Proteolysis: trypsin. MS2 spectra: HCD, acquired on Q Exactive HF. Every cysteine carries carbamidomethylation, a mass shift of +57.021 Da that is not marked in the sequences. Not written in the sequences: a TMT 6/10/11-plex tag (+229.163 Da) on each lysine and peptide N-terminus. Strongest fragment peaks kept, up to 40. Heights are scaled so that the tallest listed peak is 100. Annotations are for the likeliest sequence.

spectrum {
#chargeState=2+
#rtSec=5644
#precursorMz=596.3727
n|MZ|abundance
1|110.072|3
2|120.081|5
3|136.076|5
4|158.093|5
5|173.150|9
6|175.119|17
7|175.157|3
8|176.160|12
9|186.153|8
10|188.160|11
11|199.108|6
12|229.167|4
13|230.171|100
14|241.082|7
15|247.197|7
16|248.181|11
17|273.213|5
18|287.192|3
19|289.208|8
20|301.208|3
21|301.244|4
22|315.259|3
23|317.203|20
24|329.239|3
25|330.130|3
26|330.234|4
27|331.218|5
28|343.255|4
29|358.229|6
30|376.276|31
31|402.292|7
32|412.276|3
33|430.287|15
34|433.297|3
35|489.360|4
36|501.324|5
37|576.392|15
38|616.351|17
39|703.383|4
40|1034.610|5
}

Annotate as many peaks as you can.
376.276 → y1
489.360 → y2
576.392 → y3
317.203 → b1
430.287 → b2
501.324 → b3
616.351 → b4
703.383 → b5
412.276 → b2-H2O
289.208 → a1
402.292 → a2
230.171 → whole tag

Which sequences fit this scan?
SLADSLK [99%]

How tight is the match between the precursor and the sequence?
With a calculated m/z of 596.3711, the error comes to +2.7 ppm.